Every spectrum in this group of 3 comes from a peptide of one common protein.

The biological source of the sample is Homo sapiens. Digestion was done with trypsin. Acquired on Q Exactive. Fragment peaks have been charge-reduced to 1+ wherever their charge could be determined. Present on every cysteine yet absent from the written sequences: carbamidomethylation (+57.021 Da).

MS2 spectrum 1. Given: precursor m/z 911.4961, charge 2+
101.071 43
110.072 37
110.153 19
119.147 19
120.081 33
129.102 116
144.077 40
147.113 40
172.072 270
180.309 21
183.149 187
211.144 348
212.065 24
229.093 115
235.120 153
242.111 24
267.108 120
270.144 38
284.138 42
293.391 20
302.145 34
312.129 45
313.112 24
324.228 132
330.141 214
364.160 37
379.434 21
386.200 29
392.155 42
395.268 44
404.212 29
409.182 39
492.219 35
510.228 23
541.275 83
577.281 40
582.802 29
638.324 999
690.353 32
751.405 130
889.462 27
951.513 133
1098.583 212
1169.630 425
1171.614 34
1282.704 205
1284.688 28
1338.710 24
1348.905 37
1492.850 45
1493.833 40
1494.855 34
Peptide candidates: {"(carb)-QGTPLIAFSLLPHEQK": 0.90}
Ions assigned:
101.071 43 Q immonium
110.072 37 H immonium
110.153 19 n/a
119.147 19 n/a
120.081 33 F immonium
129.102 116 y1-H2O+
144.077 40 a1+
147.113 40 y1+
172.072 270 b1+
180.309 21 n/a
183.149 187 internal PL-CO
211.144 348 internal PL
212.065 24 b2-NH3+
229.093 115 b2+
235.120 153 internal PH
242.111 24 n/a
267.108 120 internal HE
270.144 38 n/a
284.138 42 n/a
293.391 20 n/a
302.145 34 a3+
312.129 45 b3-H2O+
313.112 24 b3-NH3+
324.228 132 internal PLI
330.141 214 b3+
364.160 37 internal PHE
379.434 21 n/a
386.200 29 y3-H2O+
392.155 42 n/a
395.268 44 n/a
404.212 29 y3+
409.182 39 b4-H2O+
492.219 35 internal PHEQ
510.228 23 n/a
541.275 83 y4+
577.281 40 n/a
582.802 29 n/a
638.324 999 y5+
690.353 32 n/a
751.405 130 y6+
889.462 27 n/a
951.513 133 n/a
1098.583 212 y9+
1169.630 425 y10+
1171.614 34 n/a
1282.704 205 y11+
1284.688 28 n/a
1338.710 24 n/a
1348.905 37 n/a
1492.850 45 y13+
1493.833 40 n/a
1494.855 34 n/a

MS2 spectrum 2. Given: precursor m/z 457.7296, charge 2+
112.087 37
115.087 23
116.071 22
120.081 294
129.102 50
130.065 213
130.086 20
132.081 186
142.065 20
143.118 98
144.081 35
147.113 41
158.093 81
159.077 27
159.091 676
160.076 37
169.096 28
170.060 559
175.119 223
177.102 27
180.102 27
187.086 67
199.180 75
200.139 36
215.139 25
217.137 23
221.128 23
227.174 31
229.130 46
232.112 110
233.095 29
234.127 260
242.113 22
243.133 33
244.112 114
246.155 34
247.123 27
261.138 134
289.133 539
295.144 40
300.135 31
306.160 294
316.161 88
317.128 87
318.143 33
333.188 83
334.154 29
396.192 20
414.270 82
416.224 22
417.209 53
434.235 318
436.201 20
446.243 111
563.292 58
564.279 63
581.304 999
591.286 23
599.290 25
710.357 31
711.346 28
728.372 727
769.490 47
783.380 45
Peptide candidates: {"WFFTSAR": 0.99}
Ions assigned:
112.087 37 R-NH3 immonium
115.087 23 n/a
116.071 22 n/a
120.081 294 F immonium
129.102 50 n/a
130.065 213 n/a
130.086 20 n/a
132.081 186 n/a
142.065 20 n/a
143.118 98 n/a
144.081 35 n/a
147.113 41 n/a
158.093 81 y1-NH3+
159.077 27 internal SA
159.091 676 W immonium
160.076 37 n/a
169.096 28 n/a
170.060 559 n/a
175.119 223 y1+
177.102 27 n/a
180.102 27 n/a
187.086 67 n/a
199.180 75 n/a
200.139 36 n/a
215.139 25 n/a
217.137 23 n/a
221.128 23 n/a
227.174 31 n/a
229.130 46 y2-NH3+
232.112 110 n/a
233.095 29 n/a
234.127 260 n/a
242.113 22 n/a
243.133 33 n/a
244.112 114 n/a
246.155 34 y2+
247.123 27 n/a
261.138 134 n/a
289.133 539 n/a
295.144 40 internal FF
300.135 31 n/a
306.160 294 a2+
316.161 88 y3-NH3+
317.128 87 n/a
318.143 33 n/a
333.188 83 y3+
334.154 29 b2+
396.192 20 internal FFT
414.270 82 n/a
416.224 22 y4-H2O+
417.209 53 y4-NH3+
434.235 318 y4+
436.201 20 n/a
446.243 111 n/a
563.292 58 y5-H2O+
564.279 63 y5-NH3+
581.304 999 y5+
591.286 23 n/a
599.290 25 n/a
710.357 31 y6-H2O+
711.346 28 y6-NH3+
728.372 727 y6+
769.490 47 n/a
783.380 45 n/a

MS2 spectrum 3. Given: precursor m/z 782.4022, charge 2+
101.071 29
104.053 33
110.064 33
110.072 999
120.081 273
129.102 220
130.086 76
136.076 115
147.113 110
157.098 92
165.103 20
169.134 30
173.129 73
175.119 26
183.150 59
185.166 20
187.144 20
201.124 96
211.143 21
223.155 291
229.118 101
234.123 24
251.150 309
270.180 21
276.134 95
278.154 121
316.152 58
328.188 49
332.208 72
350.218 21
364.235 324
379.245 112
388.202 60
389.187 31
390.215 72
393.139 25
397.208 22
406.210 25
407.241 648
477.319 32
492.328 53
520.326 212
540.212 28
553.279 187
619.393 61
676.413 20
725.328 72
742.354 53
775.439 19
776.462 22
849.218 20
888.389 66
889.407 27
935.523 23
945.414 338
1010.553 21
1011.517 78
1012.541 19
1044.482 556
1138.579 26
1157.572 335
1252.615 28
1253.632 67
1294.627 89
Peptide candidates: {"(carb)-LLHIVGYGDFQMK": 0.90}
Ions assigned:
101.071 29 Q immonium
104.053 33 M immonium
110.064 33 n/a
110.072 999 H immonium
120.081 273 F immonium
129.102 220 a1+
130.086 76 y1-NH3+
136.076 115 Y immonium
147.113 110 y1+
157.098 92 b1+
165.103 20 n/a
169.134 30 n/a
173.129 73 n/a
175.119 26 n/a
183.150 59 n/a
185.166 20 n/a
187.144 20 n/a
201.124 96 n/a
211.143 21 n/a
223.155 291 internal LH-CO
229.118 101 n/a
234.123 24 n/a
251.150 309 internal LH
270.180 21 b2+
276.134 95 internal FQ
278.154 121 y2+
316.152 58 n/a
328.188 49 n/a
332.208 72 n/a
350.218 21 internal HIV
364.235 324 internal LHI
379.245 112 a3+
388.202 60 y3-H2O+
389.187 31 y3-NH3+
390.215 72 n/a
393.139 25 internal GYGD
397.208 22 n/a
406.210 25 y3+
407.241 648 b3+
477.319 32 n/a
492.328 53 a4+
520.326 212 b4+
540.212 28 n/a
553.279 187 y4+
619.393 61 b5+
676.413 20 b6+
725.328 72 y6+
742.354 53 n/a
775.439 19 n/a
776.462 22 n/a
849.218 20 n/a
888.389 66 y7+
889.407 27 n/a
935.523 23 n/a
945.414 338 y8+
1010.553 21 n/a
1011.517 78 b9+
1012.541 19 n/a
1044.482 556 y9+
1138.579 26 n/a
1157.572 335 y10+
1252.615 28 n/a
1253.632 67 n/a
1294.627 89 y11+

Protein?
Pre-rRNA-processing protein TSR1 homolog (TSR1, Q2NL82).

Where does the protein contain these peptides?
WFFTSAR (133-139), LLHIVGYGDFQMK (288-300), QGTPLIAFSLLPHEQK (575-590).

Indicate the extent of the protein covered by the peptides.
Covered: 36 of 804 residues = 4%.